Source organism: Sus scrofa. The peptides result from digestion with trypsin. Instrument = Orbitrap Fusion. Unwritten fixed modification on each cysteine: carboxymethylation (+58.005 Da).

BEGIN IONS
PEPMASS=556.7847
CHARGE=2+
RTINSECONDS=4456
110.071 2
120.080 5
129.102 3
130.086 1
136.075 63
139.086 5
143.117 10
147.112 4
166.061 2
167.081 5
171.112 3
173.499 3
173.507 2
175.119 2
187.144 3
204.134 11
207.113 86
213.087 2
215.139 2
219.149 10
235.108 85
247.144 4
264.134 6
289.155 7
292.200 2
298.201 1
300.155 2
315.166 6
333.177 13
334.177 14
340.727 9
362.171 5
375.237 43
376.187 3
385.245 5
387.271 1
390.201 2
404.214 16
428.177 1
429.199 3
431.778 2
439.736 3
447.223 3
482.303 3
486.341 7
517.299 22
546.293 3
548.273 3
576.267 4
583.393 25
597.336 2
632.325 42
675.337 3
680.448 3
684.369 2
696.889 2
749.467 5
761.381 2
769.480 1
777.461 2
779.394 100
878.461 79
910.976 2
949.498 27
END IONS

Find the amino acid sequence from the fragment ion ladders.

The precursor appears at m/z 556.7847 with charge 2+; its neutral mass is 1111.555 Da.

We read the y series from the C-terminus, starting from water plus a proton (19.018):
y1 147.112: +128.094 = K
y2 204.134: +57.022 = G
y3 333.177: +129.043 = E
y4 404.214: +71.037 = A
y5 517.299: +113.085 = L/I
y6 632.325: +115.026 = D
y7 779.394: +147.069 = F
y8 878.461: +99.067 = V
y9 949.498: +71.037 = A
Gap from the last y ion to MH+: 163.06 = Y

b ladder, starting at 1.007 for a proton, read from the N-terminus:
b2 235.108: +234.101 = a gap that may be A + Y, or F + S, or H + P (this step gives no order)
b3 334.177: +99.069 = V

Assigned peptide YAVFDLAEGK, theoretical mass 1111.555 Da. These steps cannot tell L from I.

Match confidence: secure, 99%
Peak identities: 120.080 -> imm. F | 129.102 -> y1-H2O | 130.086 -> y1-NH3 | 136.075 -> imm. Y | 143.117 -> int. AV-CO | 147.112 -> y1 | 171.112 -> int. AV | 204.134 -> y2 | 207.113 -> a2 | 219.149 -> int. VF-CO | 235.108 -> b2 | 247.144 -> int. VF | 300.155 -> int. DLA | 315.166 -> y3-H2O | 333.177 -> y3 | 334.177 -> b3 | 362.171 -> int. VFD | 376.187 -> int. FDL | 390.201 -> y7++ | 404.214 -> y4 | 429.199 -> int. DLAE | 439.736 -> y8++ | 447.223 -> int. FDLA | 517.299 -> y5 | 548.273 -> prec-NH3++ | 632.325 -> y6 | 761.381 -> y7-H2O | 779.394 -> y7 | 878.461 -> y8 | 949.498 -> y9